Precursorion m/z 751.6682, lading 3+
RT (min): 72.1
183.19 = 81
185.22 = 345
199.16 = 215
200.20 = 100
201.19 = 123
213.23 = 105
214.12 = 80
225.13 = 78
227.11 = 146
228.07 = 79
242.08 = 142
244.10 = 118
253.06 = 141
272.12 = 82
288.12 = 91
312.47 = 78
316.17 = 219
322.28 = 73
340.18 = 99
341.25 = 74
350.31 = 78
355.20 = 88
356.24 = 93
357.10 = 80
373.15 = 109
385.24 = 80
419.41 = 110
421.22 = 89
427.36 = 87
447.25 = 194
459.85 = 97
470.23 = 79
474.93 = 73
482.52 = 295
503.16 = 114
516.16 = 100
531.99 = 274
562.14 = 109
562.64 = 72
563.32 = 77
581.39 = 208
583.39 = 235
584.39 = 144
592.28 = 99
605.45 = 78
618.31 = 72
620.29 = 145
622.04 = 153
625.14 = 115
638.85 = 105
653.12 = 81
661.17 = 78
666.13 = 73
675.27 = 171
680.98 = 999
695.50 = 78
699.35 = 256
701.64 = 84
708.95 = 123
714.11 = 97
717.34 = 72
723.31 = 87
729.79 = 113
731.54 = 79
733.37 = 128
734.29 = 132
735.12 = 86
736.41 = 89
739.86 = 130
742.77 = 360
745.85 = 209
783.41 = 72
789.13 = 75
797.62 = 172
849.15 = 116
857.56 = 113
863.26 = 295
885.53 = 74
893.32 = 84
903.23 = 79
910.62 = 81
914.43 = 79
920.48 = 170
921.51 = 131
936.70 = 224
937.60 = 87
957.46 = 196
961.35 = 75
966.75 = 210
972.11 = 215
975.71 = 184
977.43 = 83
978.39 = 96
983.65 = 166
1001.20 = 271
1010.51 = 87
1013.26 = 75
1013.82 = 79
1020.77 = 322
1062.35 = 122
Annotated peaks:
244.10 y2 +PK
373.15 y3 +E
622.04 y13^2
734.29 y16^2 +PGA
983.65 y22^2
201.19 b2 +AE
288.12 b3 +S
742.77 b17^2
355.20 y3-H2O
470.23 b5-H2O
745.85 precursor-H2O^3
Candidate peptides:
1. AESAESGGPPGAQDSAADGGPAEPK (0.90)
Modified residues: none
Precursor mass error: -0.1 ppm
Share of listed intensity explained: 12%
Cleavages seen: 7 of 24
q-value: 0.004
Observed mass: 2251.983 Da

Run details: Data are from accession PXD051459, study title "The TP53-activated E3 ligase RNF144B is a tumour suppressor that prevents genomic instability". Taxon: Mus musculus. Recorded for this sample: material: oncogene-expressing (E1A, HRas G12V) mouse embryonic fibroblasts; genotype: Rnf144b knockdown (shRNA); medium: DMEM with 10% FBS. Proteins were proteolysed with trypsin. The instrument was Orbitrap Eclipse, and the fragmentation method was HCD. Expect fragment mass errors of up to 0.5 m/z.